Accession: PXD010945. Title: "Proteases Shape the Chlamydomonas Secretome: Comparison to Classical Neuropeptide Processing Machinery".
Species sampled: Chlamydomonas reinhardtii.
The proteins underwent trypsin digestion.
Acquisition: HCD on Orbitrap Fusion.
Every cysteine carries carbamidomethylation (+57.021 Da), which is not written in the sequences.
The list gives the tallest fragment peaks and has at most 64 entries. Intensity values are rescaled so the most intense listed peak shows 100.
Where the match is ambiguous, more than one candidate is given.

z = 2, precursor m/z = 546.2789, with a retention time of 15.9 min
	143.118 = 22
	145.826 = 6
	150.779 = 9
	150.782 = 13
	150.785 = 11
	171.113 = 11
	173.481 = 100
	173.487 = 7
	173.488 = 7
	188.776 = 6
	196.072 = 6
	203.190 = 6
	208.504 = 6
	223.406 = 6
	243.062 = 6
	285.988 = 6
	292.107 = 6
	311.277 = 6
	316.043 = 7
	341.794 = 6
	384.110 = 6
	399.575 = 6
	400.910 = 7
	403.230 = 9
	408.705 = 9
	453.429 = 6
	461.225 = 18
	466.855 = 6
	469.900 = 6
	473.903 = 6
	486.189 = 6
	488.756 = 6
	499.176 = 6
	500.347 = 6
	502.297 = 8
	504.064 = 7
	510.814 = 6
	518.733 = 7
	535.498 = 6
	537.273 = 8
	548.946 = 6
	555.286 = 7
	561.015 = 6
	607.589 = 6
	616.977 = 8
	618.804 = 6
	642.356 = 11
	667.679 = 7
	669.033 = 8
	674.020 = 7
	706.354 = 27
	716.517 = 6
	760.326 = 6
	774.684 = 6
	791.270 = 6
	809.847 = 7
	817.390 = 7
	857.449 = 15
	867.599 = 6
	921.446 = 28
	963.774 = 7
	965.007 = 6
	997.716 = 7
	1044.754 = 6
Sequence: AVSQGM[+15.9949]VGQAK - fairly confident
Mods: oxidation on M6 | Elemental formula: C44H78N14O16S | Theoretical neutral mass: 1090.5441 Da | Mass error: -0.8 ppm | Matched intensity: 27% | Backbone bonds with an ion: 4 of 10 | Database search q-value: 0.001 | From protein: RuvB-like helicase (CHLRE_10g442700v5, A8II71) | Position in protein: 40-50 | Measured neutral mass: 1090.543 Da
Annotated peaks:
mz,ion
403.230,y4
502.297,y5 +V
706.354,y7 +GM[+15.9949]
921.446,y9 +SQ
461.225,y9++
171.113,b2 +AV
642.356,y7-CH4SO
817.390,y8-NH3
857.449,y9-CH4SO
143.118,a2
537.273,precursor-H2O++